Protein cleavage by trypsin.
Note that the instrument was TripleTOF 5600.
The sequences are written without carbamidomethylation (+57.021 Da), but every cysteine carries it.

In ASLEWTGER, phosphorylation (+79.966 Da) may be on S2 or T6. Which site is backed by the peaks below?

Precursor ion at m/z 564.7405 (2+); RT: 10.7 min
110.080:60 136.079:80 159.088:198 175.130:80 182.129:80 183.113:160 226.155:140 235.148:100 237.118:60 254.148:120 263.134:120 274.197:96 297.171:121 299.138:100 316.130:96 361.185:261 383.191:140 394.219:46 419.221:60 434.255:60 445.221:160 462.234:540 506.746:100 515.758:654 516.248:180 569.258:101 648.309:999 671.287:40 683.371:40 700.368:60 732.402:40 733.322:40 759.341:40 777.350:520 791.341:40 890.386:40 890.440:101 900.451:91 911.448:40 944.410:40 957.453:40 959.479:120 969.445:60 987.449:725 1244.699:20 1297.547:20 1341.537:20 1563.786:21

The modification is placed on S2, which gives AS(ph)LEWTGER. The observation of y4 at 462.234, y5 at 648.309 and y6 at 777.350 is consistent with S2 and inconsistent with T6.

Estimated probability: 99%
Fragment ions: 648.31 (y5) | 515.76 (parent-H3PO4++) | 462.23 (y4) | 777.35 (y6) | 361.19 (y3) | 383.19 (b4-H3PO4) | 254.15 (b3-H3PO4) | 890.44 (y7) | 316.13 (internal EW) | 759.34 (y6-H2O)